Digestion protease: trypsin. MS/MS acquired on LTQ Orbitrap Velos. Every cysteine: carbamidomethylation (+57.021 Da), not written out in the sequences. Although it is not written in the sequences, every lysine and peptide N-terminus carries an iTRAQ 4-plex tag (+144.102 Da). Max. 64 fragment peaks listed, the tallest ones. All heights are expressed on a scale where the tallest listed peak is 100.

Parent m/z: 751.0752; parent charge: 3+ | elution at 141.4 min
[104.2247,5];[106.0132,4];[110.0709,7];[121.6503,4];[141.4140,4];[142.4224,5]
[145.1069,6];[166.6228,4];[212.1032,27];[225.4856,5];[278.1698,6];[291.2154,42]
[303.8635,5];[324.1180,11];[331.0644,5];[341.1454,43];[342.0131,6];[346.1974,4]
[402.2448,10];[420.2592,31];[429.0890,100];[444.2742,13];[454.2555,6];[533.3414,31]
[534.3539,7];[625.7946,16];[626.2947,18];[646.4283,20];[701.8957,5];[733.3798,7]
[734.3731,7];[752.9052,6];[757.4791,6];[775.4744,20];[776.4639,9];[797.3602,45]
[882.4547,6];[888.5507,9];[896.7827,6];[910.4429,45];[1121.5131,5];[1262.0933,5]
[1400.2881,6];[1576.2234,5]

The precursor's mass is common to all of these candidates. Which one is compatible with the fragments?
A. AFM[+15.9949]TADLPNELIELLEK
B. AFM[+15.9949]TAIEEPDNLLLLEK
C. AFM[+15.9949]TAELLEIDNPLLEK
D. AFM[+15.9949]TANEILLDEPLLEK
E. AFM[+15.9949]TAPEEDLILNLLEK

A, sequence AFM[+15.9949]TADLPNELIELLEK.

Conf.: 0.99
Fragment matches:
mz,ion
291.2154,y1+
420.2592,y2+
533.3414,y3+
646.4283,y4+
775.4744,y5+
888.5507,y6+
797.3602,b6+
910.4429,b7+
402.2448,y2-H2O+
882.4547,a7+
341.1454,int(PNE)